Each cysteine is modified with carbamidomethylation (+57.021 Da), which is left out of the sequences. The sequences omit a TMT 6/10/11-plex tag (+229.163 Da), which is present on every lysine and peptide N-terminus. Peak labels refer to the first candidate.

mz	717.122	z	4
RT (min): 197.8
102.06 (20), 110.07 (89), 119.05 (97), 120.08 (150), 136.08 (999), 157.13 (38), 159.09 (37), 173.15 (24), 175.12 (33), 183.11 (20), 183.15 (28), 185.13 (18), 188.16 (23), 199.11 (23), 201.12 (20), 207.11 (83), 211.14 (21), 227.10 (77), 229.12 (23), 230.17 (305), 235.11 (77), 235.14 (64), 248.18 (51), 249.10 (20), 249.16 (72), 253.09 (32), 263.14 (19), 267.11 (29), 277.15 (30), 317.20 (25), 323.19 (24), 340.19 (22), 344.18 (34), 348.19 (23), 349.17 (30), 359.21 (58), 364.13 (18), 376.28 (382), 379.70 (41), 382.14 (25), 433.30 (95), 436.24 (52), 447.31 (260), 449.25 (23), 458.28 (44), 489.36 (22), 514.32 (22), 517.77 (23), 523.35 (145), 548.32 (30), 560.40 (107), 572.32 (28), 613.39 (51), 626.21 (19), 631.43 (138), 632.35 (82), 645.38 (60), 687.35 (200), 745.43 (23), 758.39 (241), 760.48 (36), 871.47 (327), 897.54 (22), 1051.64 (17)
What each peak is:
  102.06 Imm-E
  110.07 Imm-H
  136.08 Imm-Y
  157.13 int AL-CO
  185.13 int AL
  201.12 int VE-CO
  207.11 int YA-CO
  229.12 int VE
  230.17 intact tag
  235.11 int YA
  235.14 int YV-CO
  249.10 int HE-H2O
  249.16 int LY-CO
  253.09 int DH
  263.14 int YV
  267.11 int HE
  277.15 int LY
  348.19 int ALY
  359.21 b1
  364.13 int EDH-H2O
  376.28 y1
  382.14 int EDH
  447.31 y2
  458.28 b2
  560.40 y3
  572.32 b3
  631.43 y4
  687.35 b4
  758.39 b5
  760.48 y5
  871.47 b6
  897.54 y6
Rank 1: EVNDALYALYVEDEDHEALAK
Posterior probability: 99%
Modified residues: only the fixed ones | Molecular formula: C122[13C]8H199N27[15N]2O43 | Calculated monoisotopic mass: 2864.4486 Da | Cleavages seen: 12 of 20 | Observed mass: 2864.459 Da | Order not shown by the fragments: Y7-D15

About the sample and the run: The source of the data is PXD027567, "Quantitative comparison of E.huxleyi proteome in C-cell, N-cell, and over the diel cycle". Sample organism: Emiliania huxleyi. Protein cleavage by trypsin. Instrument: Q Exactive HF, HCD.